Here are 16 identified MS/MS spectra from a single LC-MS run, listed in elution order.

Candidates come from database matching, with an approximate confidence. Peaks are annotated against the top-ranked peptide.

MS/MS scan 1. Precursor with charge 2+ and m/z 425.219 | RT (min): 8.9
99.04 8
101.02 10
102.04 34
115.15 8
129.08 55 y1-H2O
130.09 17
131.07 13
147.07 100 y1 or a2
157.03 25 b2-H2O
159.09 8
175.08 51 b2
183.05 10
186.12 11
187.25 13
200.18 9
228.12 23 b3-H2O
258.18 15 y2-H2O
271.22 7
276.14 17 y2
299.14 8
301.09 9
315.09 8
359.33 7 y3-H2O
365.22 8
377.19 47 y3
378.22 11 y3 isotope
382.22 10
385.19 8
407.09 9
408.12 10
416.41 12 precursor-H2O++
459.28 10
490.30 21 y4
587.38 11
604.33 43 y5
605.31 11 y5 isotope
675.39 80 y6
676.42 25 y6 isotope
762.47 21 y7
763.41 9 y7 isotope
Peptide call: SSANITEK
Reliability: 0.99
Other contenders: -
Bond coverage: 6 of 7
Species: Ruminiclostridium cellulolyticum
Residues the ladder does not order: E7-K8

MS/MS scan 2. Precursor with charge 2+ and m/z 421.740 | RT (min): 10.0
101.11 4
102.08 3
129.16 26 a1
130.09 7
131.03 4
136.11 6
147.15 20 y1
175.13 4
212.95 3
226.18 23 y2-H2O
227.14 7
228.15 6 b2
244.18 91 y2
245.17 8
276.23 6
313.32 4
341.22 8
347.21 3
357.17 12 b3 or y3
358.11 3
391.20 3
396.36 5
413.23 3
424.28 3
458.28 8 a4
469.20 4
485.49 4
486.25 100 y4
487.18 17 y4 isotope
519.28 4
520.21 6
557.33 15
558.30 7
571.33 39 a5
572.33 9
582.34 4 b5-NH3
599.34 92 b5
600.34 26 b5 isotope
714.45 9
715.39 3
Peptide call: RAEEIPK
Reliability: 0.99
Other contenders: -
Bond coverage: 4 of 6
Species: Ruminiclostridium cellulolyticum
Residues the ladder does not order: R1-A2, E4-I5

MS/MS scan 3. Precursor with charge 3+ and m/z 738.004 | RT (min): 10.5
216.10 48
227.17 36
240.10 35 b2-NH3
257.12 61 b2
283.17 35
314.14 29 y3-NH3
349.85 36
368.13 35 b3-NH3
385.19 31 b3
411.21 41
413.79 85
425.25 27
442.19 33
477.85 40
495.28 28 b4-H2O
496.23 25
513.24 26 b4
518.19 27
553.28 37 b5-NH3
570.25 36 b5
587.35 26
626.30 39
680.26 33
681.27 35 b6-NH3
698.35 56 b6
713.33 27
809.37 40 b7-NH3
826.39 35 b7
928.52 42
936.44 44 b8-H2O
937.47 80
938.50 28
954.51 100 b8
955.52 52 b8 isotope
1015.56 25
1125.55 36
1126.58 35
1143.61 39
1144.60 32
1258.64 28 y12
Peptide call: QQQQGQQQPGQQSQSSQSQP
Reliability: 0.90
Other contenders: -
Bond coverage: 7 of 19
Species: Ruminiclostridium cellulolyticum
Residues the ladder does not order: P9-P20

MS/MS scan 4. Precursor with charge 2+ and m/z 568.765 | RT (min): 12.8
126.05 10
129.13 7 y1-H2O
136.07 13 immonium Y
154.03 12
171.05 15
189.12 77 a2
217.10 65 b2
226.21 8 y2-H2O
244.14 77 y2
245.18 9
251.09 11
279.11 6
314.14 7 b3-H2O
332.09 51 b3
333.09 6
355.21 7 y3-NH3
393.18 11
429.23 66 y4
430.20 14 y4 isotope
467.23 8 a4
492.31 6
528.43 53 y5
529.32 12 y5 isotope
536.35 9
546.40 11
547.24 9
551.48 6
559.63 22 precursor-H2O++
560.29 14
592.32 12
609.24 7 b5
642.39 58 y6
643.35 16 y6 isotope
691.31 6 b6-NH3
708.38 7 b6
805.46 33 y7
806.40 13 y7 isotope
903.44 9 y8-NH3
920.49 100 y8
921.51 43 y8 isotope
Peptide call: SEDYNVGQPK
Reliability: 0.99
Other contenders: -
Bond coverage: 6 of 9
Species: Ruminiclostridium cellulolyticum
Residues the ladder does not order: S1-E2, G7-Q8, P9-K10

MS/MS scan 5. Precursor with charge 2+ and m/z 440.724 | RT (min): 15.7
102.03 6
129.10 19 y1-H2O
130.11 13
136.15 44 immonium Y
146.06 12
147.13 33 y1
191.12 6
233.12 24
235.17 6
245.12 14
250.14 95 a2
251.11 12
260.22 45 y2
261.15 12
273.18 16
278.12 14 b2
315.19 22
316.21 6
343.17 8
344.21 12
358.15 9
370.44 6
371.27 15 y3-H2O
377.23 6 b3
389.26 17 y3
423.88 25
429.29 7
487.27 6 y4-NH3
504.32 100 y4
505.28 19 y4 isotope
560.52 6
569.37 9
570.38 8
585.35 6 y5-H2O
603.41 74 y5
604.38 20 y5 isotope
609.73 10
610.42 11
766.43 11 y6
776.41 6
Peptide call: NYVDEIK
Reliability: 0.99
Other contenders: -
Bond coverage: 6 of 6
Species: Ruminiclostridium cellulolyticum
Residues the ladder does not order: none

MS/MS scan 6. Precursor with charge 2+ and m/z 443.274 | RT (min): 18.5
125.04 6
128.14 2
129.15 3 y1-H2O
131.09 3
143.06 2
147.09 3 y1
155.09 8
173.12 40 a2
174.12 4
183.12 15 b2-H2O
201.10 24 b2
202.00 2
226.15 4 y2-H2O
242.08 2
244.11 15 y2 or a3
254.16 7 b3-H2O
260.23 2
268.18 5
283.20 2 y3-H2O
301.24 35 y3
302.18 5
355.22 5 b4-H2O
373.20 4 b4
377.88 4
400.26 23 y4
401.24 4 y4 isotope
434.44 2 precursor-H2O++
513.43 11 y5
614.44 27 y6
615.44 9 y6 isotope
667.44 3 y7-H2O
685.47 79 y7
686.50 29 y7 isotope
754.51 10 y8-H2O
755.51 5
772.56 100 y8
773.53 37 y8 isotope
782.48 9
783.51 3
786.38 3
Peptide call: LSATIVGPK
Reliability: 0.99
Other contenders: -
Bond coverage: 7 of 8
Species: Ruminiclostridium cellulolyticum
Residues the ladder does not order: G7-P8

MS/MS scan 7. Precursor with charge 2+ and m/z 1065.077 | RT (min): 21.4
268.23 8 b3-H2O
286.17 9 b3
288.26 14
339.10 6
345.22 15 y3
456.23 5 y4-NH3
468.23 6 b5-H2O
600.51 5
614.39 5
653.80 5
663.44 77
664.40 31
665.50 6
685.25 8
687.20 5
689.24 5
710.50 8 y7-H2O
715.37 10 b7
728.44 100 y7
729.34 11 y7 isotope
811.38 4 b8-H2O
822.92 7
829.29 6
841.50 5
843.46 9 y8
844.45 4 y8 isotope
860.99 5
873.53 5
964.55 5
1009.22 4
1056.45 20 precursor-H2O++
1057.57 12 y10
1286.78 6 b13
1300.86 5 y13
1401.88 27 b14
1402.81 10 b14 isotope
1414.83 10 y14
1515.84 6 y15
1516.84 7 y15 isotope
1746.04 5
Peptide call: IATVTKTNGSVTIDPGTQPTK
Reliability: 0.90
Other contenders: -
Bond coverage: 8 of 20
Species: Ruminiclostridium cellulolyticum
Residues the ladder does not order: I1-T3, V4-K6, G9-V11, T12-I13, P15-Q18, P19-K21

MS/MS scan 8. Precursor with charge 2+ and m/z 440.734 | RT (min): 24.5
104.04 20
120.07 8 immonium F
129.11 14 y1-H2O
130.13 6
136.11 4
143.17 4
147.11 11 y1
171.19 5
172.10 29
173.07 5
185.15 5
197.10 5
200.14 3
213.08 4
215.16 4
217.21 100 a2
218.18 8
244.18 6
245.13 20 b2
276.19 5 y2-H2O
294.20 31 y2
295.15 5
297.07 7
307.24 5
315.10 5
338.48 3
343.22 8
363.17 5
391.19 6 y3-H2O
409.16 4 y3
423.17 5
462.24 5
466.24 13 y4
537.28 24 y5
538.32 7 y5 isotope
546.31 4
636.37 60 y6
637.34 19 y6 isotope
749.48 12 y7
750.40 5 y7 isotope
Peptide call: MIVAGDFK
Reliability: 0.99
Other contenders: -
Bond coverage: 7 of 7
Species: Ruminiclostridium cellulolyticum
Residues the ladder does not order: none

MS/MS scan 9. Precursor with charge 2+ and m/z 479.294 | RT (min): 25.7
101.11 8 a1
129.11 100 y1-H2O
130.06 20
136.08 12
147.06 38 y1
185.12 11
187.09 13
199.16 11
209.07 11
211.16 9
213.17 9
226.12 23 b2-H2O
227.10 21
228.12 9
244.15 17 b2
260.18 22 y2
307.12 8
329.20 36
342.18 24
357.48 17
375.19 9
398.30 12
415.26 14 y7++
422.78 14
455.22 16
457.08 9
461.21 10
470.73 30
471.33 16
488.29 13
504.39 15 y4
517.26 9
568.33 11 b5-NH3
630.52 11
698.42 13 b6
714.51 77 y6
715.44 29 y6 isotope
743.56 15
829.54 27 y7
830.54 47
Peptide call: KDPIMILK
Reliability: 0.99
Other contenders: -
Bond coverage: 5 of 7
Species: Ruminiclostridium cellulolyticum
Residues the ladder does not order: P3-I4, M5-I6

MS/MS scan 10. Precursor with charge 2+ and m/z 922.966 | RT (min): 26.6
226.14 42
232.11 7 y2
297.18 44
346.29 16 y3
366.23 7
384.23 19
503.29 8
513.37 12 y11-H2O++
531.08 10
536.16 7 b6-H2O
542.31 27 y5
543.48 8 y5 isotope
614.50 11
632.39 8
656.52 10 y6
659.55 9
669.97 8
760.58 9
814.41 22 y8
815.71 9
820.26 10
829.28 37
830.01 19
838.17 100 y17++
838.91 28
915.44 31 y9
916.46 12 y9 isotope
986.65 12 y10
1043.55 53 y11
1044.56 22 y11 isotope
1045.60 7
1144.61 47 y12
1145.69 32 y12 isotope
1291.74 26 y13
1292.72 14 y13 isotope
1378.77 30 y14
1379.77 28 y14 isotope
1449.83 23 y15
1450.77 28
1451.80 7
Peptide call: AVPQASFTGATGTNPVNGR
Reliability: 0.99
Other contenders: -
Bond coverage: 13 of 18
Species: Ruminiclostridium cellulolyticum
Residues the ladder does not order: A1-V2, P3-Q4, G12-T13, P15-V16, G18-R19

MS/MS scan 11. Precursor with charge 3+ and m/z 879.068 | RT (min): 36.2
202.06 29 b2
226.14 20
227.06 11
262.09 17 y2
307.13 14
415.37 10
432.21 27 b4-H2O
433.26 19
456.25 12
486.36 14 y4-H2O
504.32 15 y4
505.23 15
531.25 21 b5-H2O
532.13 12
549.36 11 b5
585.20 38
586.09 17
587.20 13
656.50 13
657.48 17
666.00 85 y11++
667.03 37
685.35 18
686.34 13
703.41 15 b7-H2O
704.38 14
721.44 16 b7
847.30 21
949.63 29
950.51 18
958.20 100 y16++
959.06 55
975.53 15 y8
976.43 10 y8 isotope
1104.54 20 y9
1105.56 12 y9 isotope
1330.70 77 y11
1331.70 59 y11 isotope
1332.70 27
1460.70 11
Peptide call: SNFTVTAPQTEEPEENEEVELDK
Reliability: 0.90
Other contenders: -
Bond coverage: 8 of 22
Species: Ruminiclostridium cellulolyticum
Residues the ladder does not order: S1-N2, F3-V5, T6-A7, P8-E12, P13-E14, N16-V19, E20-L21, D22-K23

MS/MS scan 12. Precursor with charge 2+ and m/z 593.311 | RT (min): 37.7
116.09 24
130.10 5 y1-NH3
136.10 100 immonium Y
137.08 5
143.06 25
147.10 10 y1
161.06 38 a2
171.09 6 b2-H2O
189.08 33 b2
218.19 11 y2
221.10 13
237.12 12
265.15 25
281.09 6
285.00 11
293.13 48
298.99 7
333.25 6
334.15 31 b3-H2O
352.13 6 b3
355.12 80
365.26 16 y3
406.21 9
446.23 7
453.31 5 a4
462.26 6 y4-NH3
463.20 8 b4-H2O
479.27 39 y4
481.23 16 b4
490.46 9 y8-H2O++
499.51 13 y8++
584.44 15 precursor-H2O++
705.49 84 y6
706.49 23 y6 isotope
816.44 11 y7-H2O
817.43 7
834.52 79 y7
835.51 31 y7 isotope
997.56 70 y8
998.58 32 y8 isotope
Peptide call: STYEIINFAK
Reliability: 0.99
Other contenders: -
Bond coverage: 7 of 9
Species: Ruminiclostridium cellulolyticum
Residues the ladder does not order: S1-T2

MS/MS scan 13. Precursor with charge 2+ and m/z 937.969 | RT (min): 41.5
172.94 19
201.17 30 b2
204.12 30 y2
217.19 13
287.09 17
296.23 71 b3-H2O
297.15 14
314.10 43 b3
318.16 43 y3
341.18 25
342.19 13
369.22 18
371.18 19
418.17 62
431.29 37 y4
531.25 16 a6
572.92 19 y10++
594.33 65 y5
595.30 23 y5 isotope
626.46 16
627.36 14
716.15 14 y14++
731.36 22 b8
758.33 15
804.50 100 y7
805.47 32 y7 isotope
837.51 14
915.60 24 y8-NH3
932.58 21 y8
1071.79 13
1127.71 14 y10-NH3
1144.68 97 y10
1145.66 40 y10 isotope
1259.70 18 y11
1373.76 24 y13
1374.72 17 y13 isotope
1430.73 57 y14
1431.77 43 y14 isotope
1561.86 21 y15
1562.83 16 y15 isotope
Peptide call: ISIMGGGDPDQPIYLNGK
Reliability: 0.99
Other contenders: -
Bond coverage: 12 of 17
Species: Ruminiclostridium cellulolyticum
Residues the ladder does not order: I1-S2, P9-D10, P12-I13, G17-K18

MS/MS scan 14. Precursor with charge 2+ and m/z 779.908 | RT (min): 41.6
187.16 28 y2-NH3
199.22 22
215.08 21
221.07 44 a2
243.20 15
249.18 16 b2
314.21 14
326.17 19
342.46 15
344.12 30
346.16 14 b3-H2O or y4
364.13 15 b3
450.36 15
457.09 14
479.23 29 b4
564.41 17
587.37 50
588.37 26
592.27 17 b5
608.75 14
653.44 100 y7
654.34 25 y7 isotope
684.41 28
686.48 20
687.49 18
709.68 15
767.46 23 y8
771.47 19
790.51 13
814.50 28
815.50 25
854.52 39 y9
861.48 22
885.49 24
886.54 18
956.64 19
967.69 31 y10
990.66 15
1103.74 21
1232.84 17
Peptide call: TFDDIISNPPIAAGK
Reliability: 0.99
Other contenders: -
Bond coverage: 7 of 14
Species: Ruminiclostridium cellulolyticum
Residues the ladder does not order: T1-F2, P9-K15

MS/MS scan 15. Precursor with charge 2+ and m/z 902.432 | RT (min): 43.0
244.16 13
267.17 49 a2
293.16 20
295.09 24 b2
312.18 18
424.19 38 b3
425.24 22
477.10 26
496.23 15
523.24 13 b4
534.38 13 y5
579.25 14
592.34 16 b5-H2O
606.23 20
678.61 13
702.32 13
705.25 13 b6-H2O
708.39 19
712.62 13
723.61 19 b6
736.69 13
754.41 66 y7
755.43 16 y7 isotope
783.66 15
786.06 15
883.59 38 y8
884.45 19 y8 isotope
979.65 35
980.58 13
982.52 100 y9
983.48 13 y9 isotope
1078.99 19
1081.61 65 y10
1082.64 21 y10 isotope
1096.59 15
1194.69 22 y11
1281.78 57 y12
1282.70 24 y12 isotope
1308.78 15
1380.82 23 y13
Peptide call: MYEVSLVVEGYQSSGR
Reliability: 0.99
Other contenders: -
Bond coverage: 9 of 15
Species: Ruminiclostridium cellulolyticum
Residues the ladder does not order: M1-Y2, G10-Y11, Q12-R16

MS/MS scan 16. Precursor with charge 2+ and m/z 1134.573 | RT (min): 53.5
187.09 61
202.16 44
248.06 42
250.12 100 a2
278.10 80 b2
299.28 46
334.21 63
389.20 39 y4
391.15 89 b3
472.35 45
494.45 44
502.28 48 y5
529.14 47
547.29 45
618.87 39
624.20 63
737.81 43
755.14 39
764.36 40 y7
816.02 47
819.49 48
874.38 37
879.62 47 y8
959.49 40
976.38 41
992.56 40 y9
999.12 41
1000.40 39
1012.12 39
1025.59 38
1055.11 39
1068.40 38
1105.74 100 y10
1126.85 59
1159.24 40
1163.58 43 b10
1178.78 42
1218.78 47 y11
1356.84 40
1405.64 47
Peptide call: NYLNSEDTILIIDDFLANGK
Reliability: 0.90
Other contenders: -
Bond coverage: 9 of 19
Species: Ruminiclostridium cellulolyticum
Residues the ladder does not order: N1-Y2, N4-I9, D14-F15, A17-K20

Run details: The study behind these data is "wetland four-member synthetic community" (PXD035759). Sample details: organism: Ruminiclostridium cellulolyticum + Desulfovibrio vulgaris + Methanospirillum hungatei + Methanosaeta concilii; strain: H10 + Hildenborough + JF-1 + GP6; material: cells (quad-culture cell pellet); medium: modified VM medium with 10 g/L cellulose. The sample was digested using trypsin. The measurements used LTQ Orbitrap Elite as the mass spectrometer and HCD for fragmentation. MS2 resolution: low (0.5 m/z tolerance).